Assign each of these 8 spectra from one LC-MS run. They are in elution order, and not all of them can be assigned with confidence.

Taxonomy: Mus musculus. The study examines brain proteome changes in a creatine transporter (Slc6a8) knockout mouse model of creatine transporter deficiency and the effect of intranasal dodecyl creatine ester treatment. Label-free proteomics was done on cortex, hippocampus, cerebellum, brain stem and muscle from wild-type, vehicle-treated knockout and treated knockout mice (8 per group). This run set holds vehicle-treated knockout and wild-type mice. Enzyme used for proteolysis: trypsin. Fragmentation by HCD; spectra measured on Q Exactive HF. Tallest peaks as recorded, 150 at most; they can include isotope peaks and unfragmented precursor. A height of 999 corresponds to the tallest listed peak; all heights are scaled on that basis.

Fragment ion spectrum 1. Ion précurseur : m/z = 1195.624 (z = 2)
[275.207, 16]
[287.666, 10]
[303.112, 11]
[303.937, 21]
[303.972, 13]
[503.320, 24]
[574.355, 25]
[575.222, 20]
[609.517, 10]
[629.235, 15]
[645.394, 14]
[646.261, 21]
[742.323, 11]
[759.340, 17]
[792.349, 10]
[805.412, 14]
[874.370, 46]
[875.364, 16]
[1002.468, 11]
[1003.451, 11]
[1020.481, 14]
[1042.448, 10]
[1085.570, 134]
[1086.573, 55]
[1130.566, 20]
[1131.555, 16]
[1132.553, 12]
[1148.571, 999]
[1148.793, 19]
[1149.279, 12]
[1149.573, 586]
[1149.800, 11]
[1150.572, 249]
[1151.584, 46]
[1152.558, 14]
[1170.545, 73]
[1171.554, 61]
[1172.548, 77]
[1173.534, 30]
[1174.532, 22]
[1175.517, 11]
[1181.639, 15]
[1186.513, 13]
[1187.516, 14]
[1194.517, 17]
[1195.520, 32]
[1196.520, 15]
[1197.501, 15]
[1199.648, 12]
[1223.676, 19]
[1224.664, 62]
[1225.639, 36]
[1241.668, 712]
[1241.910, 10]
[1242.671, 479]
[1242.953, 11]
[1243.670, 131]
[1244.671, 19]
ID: no confident match
Measured neutral mass: 2389.233 Da

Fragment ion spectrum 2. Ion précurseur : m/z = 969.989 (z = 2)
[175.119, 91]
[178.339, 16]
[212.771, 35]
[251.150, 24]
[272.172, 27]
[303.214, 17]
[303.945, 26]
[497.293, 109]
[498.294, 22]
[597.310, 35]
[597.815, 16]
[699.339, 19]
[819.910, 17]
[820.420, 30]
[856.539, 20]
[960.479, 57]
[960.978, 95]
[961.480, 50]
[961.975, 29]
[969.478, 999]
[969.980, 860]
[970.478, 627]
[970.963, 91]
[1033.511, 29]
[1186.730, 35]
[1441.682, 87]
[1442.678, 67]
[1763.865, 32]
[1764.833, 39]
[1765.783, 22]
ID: HLALSNNFRGESDGHKR via the M+1 peak 0.90
Calculated mass: 1936.9616 Da; Bonds covered: 4 of 16; Measured neutral mass: 1937.963 Da (M+1 peak)
Fragment matches: 497.293 y4, 960.978 precursor-NH3 2+, 175.119 y1, 1441.682 b13, 1442.678 b13 iso1, 960.479 precursor-H2O 2+, 961.480 precursor-NH3 2+ iso1, 1763.865 b16, 961.975 precursor-NH3 2+ iso2, 251.150 b2, 498.294 y4 iso1, 303.214 y2

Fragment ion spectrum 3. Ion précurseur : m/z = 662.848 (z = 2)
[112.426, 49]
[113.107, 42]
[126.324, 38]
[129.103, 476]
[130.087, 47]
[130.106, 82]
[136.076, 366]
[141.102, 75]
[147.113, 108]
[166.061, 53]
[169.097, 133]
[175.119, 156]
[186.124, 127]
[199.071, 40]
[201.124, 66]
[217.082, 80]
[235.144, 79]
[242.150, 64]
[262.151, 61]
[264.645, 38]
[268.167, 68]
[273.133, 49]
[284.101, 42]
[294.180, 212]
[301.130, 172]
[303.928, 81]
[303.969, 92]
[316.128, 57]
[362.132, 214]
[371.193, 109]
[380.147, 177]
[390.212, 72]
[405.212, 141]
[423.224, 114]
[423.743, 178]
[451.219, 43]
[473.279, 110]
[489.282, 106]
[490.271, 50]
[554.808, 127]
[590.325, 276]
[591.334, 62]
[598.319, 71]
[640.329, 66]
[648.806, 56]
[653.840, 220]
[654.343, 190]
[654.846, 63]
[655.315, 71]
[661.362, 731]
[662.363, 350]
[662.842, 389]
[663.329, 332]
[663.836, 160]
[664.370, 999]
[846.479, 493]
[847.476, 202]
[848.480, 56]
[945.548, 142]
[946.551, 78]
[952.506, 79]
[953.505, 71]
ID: ESYVK[+57.0215]ATVQSR 0.75
Measured neutral mass: 1323.681 Da
Fragment matches: 846.479 y7, 662.842 precursor 2+, 136.076 imm. Y, 590.325 y5, 653.840 precursor-H2O 2+, 362.132 b3-H2O, 847.476 y7 iso1, 654.343 precursor-H2O 2+ iso1, 423.743 y7 2+, 380.147 b3, 175.119 y1, 945.548 y8, 554.808 y9 2+, 473.279 y8 2+, 489.282 y4, 217.082 b2, 946.551 y8 iso1, 390.212 y3, 598.319 y10 2+, 201.124 TV internal, 654.846 precursor-H2O 2+ iso2, 262.151 y2, 848.480 y7 iso2, 199.071 b2-H2O

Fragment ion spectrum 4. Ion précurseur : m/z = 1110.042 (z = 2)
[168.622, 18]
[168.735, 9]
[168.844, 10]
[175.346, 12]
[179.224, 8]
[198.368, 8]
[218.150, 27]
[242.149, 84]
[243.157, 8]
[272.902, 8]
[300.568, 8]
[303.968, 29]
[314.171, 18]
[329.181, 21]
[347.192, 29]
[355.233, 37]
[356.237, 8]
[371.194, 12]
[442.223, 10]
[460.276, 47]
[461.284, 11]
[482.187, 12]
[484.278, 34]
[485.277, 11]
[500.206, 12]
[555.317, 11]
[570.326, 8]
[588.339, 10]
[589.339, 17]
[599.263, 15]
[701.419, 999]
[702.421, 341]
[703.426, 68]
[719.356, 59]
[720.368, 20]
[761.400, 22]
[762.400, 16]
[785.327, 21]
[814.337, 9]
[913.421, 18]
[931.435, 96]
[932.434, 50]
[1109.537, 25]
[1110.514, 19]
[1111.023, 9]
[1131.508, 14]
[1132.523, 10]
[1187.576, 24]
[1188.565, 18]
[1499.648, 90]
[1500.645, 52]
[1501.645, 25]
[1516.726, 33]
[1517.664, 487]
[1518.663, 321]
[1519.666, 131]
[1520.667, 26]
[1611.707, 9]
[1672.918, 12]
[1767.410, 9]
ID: QIQ[+0.9840]LAC[+57.0215]LSC[+57.0215]GLSKGPGGGSEAK 0.80; alternatively Q[+0.9840]IQLAC[+57.0215]LSC[+57.0215]GLSKGPGGGSEAK 0.05
Positional isomers that this scan does not fully resolve.
Measured neutral mass: 2218.069 Da
Fragment matches for the first candidate: 242.149 b2, 484.278 b4, 347.192 y3, 218.150 y2, 329.181 y3-H2O, 371.194 b3, 485.277 b4 iso1, 555.317 b5

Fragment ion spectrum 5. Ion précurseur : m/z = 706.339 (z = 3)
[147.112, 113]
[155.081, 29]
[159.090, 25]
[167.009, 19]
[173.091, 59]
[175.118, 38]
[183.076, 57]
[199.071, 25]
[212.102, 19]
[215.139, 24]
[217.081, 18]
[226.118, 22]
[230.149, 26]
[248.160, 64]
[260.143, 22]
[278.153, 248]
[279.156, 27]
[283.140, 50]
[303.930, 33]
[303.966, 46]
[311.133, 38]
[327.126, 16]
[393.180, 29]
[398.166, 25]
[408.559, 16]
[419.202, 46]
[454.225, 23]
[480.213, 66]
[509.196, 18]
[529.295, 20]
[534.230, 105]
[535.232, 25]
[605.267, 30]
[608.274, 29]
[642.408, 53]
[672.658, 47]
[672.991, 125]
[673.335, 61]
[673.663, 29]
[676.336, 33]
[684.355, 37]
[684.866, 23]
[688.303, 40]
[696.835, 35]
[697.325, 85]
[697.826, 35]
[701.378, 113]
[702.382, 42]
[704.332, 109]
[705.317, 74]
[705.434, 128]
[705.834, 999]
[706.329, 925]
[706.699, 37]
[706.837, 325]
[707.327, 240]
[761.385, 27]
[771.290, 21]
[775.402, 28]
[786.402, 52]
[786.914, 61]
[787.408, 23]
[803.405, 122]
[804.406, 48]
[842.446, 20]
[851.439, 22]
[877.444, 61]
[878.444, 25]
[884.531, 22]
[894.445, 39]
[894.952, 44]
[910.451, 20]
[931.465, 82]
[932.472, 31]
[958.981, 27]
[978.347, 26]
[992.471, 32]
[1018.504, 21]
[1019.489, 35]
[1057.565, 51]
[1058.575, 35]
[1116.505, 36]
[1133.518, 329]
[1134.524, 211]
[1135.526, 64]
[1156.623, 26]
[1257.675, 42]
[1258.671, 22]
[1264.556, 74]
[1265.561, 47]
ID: EAGASEWQ[+0.9840]TVNNKPIQDTK 0.55; alternatively EAGASEWQTVNNKPIQDTK via the M+1 peak 0.40
A deamidated peptide is hard to tell from a heavier isotope of the unmodified one.
Measured neutral mass: 2115.995 Da
Fragment matches for the first candidate: 147.112 y1, 701.378 y6, 248.160 y2, 786.914 y13 2+, 173.091 a2, 183.076 b2-H2O, 1057.565 y9, 1257.675 y11, 702.382 y6 iso1, 311.133 b4-H2O, 684.355 y6-NH3, 1058.575 y9 iso1, 958.981 y17 2+, 230.149 y2-H2O, 1156.623 y10, 159.090 imm. W, 398.166 b5-H2O, 684.866 y12-H2O 2+, 1258.671 y11 iso1, 851.439 y14 2+, 529.295 y9 2+

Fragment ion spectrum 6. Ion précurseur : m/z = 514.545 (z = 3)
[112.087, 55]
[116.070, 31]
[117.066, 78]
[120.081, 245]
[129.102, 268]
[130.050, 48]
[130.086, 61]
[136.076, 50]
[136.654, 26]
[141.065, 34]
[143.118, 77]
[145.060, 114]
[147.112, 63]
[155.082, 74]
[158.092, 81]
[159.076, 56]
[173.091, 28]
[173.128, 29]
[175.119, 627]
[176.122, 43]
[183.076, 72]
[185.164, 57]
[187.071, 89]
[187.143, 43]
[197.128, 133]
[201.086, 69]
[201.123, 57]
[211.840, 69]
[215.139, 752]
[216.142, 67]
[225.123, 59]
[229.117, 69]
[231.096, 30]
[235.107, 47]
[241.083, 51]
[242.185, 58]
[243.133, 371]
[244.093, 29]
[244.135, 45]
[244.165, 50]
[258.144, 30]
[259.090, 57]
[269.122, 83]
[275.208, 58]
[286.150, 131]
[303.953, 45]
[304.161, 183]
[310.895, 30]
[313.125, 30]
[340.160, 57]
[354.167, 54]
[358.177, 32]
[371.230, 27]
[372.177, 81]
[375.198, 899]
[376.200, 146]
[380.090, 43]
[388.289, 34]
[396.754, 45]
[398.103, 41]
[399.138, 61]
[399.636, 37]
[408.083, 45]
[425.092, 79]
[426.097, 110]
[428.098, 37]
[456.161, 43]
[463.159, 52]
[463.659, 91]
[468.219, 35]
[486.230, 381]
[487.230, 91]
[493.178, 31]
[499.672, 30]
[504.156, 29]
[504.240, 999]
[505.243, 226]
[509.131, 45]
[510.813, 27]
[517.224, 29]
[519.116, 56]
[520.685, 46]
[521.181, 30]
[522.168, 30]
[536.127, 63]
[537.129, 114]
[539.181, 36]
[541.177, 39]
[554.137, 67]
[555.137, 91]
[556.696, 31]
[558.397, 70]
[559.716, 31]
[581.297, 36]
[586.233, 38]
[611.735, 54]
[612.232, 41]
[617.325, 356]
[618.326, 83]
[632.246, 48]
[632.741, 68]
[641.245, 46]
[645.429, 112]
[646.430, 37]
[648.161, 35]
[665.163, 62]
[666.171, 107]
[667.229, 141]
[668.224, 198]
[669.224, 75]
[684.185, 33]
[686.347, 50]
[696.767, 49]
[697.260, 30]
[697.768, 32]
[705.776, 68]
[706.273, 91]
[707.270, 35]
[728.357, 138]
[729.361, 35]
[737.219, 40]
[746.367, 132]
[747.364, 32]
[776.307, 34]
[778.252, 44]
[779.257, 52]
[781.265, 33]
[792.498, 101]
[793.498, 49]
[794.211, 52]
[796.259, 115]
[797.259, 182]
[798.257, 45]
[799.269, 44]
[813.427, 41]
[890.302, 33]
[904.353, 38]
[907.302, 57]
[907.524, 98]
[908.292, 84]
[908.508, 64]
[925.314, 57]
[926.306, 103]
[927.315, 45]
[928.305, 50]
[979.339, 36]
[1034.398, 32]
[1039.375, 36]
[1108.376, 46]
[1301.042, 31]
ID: IEELEEEIEAER plus an iron(III) ion in place of three protons (+52.911 Da), site not determined 0.45; alternatively IEELEEELEAER, carrying an iron(III) ion in place of three protons (+52.911 Da) at an undetermined site 0.45
The sequence fits with Ile and with Leu.
Measured neutral mass: 1540.613 Da
Fragment matches for the first candidate: 504.240 y4, 375.198 y3, 215.139 a2, 175.119 y1, 486.230 y4-H2O, 243.133 b2, 617.325 y5, 505.243 y4 iso1, 304.161 y2, 376.200 y3 iso1, 728.357 y6-H2O, 746.367 y6, 286.150 y2-H2O, 796.259 b6, 487.230 y4-H2O iso1, 618.326 y5 iso1, 158.092 y1-NH3, 372.177 b3, 183.076 EA-H2O internal, 201.086 EA internal, 216.142 a2 iso1, 225.123 b2-H2O, 259.090 EE internal, 112.087 imm. R-NH3, 354.167 b3-H2O, 241.083 EE-H2O internal, 641.245 y10-H2O 2+, 244.135 b2 iso1, 778.252 b6-H2O, 176.122 y1 iso1, 729.361 y6-H2O iso1, 747.364 y6 iso1, 231.096 EE-CO internal, 173.091 EA-CO internal

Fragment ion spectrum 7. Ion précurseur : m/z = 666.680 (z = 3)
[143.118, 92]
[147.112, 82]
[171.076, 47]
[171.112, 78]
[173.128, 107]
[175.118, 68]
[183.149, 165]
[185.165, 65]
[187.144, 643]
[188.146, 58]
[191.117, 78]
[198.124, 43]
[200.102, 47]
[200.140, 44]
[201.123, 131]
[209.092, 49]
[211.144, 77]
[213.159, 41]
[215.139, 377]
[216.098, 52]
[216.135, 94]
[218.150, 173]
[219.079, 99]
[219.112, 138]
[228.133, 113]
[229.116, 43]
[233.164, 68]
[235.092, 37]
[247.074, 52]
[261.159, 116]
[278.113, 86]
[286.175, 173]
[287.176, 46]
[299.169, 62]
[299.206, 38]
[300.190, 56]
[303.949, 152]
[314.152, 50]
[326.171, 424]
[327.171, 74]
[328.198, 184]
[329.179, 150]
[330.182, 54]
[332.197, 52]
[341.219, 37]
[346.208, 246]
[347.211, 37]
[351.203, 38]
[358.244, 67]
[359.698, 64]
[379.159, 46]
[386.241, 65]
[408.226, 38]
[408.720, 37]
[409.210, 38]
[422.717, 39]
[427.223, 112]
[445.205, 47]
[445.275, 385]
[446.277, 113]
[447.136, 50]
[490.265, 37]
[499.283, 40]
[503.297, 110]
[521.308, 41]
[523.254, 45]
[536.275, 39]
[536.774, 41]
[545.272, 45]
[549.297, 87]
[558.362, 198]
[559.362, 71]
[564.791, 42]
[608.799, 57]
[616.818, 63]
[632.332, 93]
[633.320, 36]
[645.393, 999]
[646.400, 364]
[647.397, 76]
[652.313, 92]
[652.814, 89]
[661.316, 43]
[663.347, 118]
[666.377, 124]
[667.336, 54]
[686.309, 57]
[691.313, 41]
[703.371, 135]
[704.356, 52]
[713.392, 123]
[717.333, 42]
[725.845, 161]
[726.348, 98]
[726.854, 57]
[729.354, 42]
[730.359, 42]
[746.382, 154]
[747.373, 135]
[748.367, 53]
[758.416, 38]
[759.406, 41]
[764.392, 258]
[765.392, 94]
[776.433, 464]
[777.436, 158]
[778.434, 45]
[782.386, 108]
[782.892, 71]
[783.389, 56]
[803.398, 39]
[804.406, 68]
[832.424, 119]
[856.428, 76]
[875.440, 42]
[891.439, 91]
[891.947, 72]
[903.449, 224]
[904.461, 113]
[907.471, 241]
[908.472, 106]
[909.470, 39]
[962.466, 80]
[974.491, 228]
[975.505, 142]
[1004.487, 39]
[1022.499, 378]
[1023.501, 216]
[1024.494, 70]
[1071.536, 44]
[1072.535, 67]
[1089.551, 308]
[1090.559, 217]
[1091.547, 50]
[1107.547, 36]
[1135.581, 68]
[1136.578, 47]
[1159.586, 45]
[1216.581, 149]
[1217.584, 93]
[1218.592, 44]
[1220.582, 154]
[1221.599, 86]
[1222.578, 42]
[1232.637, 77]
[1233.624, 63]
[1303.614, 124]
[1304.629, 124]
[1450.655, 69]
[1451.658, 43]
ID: SKGIYNTPLDMMSIVQAK via the M+2 peak 0.99
Calculated mass: 1995.0169 Da; Bonds covered: 15 of 17; Measured neutral mass: 1997.018 Da (M+2 peak)
Fragment matches: 645.393 y6, 776.433 y7, 326.171 PLD internal, 445.275 y4, 1022.499 y9, 646.400 y6 iso1, 1089.551 b10, 764.392 b7, 346.208 y3, 907.471 y8, 1090.559 b10 iso1, 1023.501 y9 iso1, 558.362 y5, 328.198 y3-H2O, 218.150 y2, 183.149 PL-CO internal, 777.436 y7 iso1, 746.382 b7-H2O, 329.179 y3-NH3, 747.373 b7-NH3, 201.123 y2-NH3, 663.347 b6, 446.277 y4 iso1, 228.133 VQ internal, 908.472 y8 iso1, 219.079 MS internal, 216.135 b2, 765.392 b7 iso1, 143.118 GI-CO internal, 549.297 b5, 278.113 YN internal, 147.112 y1, 171.112 GI internal, 1232.637 y11, 211.144 PL internal, 327.171 PLD internal iso1, 559.362 y5 iso1, 1135.581 y10, 358.244 a4, 1072.535 b10-NH3, 386.241 b4, 185.165 IV-CO internal, 616.818 y11 2+, 299.169 VQA internal, 300.190 SIV internal, 330.182 y3-NH3 iso1, 216.098 NT internal, 247.074 DM internal, 200.102 QA internal, 1136.578 y10 iso1, 379.159 YNT internal, 778.434 y7 iso2, 1071.536 b10-H2O, 200.140 y2-H2O, 198.124 b2-H2O, 229.116 LD internal, 759.406 y7-NH3, 521.308 a5, 213.159 IV internal, 536.774 b10-NH3 2+, 536.275 b10-H2O 2+, 1004.487 y9-H2O, 909.470 y8 iso2, 422.717 b8-NH3 2+, 299.206 KGI internal, 758.416 y7-H2O, 341.219 IVQ internal, 347.211 y3 iso1

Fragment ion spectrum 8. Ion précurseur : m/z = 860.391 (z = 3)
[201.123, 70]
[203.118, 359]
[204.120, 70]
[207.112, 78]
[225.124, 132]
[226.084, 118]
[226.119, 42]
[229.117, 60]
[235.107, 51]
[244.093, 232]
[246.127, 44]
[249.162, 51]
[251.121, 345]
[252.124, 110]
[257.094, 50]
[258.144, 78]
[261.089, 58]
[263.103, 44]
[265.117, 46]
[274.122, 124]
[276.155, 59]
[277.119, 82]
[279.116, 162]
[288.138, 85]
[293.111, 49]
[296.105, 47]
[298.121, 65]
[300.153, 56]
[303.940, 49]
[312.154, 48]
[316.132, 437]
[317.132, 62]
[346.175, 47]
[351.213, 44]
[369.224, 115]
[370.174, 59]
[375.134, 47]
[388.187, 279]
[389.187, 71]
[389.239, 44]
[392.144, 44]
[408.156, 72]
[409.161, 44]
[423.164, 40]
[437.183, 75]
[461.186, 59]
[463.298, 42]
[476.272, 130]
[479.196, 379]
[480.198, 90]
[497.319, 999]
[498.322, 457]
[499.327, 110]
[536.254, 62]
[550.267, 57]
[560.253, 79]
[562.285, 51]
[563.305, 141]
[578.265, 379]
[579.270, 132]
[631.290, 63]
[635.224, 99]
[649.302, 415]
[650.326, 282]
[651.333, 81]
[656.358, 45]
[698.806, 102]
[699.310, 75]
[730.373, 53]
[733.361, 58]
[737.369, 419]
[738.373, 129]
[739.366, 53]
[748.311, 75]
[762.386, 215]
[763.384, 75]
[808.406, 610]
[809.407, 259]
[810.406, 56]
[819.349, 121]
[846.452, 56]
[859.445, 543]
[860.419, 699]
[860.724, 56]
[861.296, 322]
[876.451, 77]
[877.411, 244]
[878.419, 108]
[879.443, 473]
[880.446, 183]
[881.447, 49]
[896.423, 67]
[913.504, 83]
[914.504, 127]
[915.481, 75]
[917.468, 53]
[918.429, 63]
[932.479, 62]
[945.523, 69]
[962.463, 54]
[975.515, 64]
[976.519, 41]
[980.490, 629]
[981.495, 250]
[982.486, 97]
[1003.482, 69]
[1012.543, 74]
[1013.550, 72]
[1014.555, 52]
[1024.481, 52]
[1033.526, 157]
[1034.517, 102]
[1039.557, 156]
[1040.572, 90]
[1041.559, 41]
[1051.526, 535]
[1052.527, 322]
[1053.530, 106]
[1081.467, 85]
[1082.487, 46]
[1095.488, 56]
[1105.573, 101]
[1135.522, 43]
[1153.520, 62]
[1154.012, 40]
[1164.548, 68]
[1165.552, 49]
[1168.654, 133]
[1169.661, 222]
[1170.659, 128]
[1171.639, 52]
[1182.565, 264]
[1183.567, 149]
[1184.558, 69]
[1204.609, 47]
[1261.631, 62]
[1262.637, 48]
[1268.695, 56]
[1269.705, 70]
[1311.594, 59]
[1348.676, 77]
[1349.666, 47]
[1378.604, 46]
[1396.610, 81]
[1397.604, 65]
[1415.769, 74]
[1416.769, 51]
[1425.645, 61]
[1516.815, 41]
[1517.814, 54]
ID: unassigned
Measured neutral mass: 2578.151 Da